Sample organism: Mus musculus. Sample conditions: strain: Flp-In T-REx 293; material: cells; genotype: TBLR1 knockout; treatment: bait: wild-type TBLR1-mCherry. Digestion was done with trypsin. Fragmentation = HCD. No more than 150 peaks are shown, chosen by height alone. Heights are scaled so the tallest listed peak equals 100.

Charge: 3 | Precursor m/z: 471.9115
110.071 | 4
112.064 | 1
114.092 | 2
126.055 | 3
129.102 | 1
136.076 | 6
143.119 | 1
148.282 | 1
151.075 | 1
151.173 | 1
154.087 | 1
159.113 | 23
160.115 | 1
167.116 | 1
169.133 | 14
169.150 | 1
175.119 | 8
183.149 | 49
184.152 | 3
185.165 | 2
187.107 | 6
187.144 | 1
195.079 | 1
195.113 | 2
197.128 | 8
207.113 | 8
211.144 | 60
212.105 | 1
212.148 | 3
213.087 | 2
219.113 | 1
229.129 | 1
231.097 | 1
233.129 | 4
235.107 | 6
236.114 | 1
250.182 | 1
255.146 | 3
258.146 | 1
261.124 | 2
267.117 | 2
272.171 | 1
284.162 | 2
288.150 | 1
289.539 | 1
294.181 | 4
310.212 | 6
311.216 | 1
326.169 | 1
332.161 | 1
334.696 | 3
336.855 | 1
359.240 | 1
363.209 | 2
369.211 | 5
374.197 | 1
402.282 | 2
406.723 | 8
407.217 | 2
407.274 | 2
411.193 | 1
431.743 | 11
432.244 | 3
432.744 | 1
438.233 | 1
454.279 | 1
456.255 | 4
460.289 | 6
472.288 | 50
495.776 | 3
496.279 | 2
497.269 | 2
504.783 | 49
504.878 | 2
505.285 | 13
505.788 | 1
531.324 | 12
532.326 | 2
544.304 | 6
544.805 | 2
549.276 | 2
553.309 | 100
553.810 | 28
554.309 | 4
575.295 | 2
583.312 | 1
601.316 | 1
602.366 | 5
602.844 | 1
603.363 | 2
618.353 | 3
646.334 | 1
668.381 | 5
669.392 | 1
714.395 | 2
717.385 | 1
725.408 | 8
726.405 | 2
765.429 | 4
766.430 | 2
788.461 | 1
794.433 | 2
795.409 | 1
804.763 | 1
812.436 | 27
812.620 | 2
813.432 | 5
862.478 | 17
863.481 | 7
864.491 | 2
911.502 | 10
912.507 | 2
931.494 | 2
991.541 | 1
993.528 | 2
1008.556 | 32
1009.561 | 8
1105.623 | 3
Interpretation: SVAYMPYAEVKR
Estimated probability: 99%
Close rivals: none found
Mods: none; Theoretical neutral mass: 1412.7122 Da; Share of listed intensity explained: 15%; Bond coverage: 9 of 11; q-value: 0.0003; Protein: Nuclear receptor co-repressor 1 (Ncor1, Q3UV08); Protein positions: 611-622; Precursor neutral mass: 1412.713 Da; Order taken from the database: S1-V2, V10-K11
Peak identities: 175.119 (y1), 402.282 (y3), 531.324 (y4), 602.366 (y5), 765.429 (y6), 862.478 (y7), 431.743 (y7²⁺), 993.528 (y8), 497.269 (y8²⁺), 187.107 (b2), 258.146 (b3), 159.113 (a2), 136.076 (imm. Y), 160.115 (a2 13C), 432.244 (y7²⁺ 13C), 432.744 (y7²⁺ 13C2), 532.326 (y4 13C), 766.430 (y6 13C), 863.481 (y7 13C), 864.491 (y7 13C2)